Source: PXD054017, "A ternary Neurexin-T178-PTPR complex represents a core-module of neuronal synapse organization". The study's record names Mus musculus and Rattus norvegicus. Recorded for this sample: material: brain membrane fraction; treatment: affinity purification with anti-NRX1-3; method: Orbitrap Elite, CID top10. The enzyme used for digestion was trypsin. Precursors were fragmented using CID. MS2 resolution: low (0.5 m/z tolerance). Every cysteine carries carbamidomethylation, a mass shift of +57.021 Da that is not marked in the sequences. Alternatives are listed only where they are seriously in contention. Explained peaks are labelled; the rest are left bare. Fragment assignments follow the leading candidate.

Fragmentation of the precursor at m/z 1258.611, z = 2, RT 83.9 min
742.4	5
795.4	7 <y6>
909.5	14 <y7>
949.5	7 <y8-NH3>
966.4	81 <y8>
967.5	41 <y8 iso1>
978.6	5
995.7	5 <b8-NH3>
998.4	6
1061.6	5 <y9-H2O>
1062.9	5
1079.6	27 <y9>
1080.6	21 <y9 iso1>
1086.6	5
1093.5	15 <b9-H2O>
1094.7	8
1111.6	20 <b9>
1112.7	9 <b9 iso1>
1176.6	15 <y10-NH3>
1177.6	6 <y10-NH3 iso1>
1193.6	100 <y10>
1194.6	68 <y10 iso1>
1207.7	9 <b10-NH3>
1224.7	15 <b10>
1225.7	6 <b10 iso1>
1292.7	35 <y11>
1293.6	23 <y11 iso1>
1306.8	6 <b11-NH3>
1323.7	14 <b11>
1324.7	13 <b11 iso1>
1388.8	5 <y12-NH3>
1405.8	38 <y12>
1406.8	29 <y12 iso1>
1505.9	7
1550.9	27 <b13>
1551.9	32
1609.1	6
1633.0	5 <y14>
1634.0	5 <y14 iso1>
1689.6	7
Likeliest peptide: TMIIYFDQVLVNIGNNFDS[Formyl]ER (0.35); or anything else (0.65)